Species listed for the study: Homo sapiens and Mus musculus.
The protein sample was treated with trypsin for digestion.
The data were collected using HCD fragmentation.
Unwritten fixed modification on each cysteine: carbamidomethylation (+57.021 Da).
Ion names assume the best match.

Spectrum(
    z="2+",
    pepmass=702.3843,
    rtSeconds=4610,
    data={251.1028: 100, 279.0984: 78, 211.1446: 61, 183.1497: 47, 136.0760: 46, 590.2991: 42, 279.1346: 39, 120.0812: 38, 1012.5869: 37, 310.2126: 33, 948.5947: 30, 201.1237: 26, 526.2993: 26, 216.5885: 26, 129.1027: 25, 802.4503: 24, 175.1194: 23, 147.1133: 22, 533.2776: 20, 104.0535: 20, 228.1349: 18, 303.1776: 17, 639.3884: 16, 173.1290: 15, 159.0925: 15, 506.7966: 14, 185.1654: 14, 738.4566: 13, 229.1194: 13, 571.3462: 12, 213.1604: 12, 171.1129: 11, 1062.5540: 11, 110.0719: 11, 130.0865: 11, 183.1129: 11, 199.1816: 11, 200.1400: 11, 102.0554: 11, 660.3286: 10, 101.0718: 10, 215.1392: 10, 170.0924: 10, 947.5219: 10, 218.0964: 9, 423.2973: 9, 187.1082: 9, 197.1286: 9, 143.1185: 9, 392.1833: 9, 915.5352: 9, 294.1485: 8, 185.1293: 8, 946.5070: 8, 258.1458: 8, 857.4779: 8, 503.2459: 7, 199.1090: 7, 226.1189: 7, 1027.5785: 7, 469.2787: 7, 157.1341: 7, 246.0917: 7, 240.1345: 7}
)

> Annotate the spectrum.
147.1133: y1
294.1485: y2
533.2776: y5
590.2991: y6
802.4503: y8
915.5352: y9
1012.5869: y10
506.7966: y10++
279.0984: b2
392.1833: b3
129.1027: y1-H2O
130.0865: y1-NH3
469.2787: y5-CH4SO
526.2993: y6-CH4SO
639.3884: y7-CH4SO
738.4566: y8-CH4SO
948.5947: y10-CH4SO
251.1028: a2
226.1189: int(GPA)
240.1345: int(PAA)
310.2126: int(PLV)
423.2973: int(LPLV)
104.0535: imm M
136.0760: imm Y

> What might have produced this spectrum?
1. DYLPLVLGPAAM(ox)K - almost certain

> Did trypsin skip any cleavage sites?
Count: 0.

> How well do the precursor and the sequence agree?
Theoretical m/z = 702.3838, thus error = +0.7 ppm.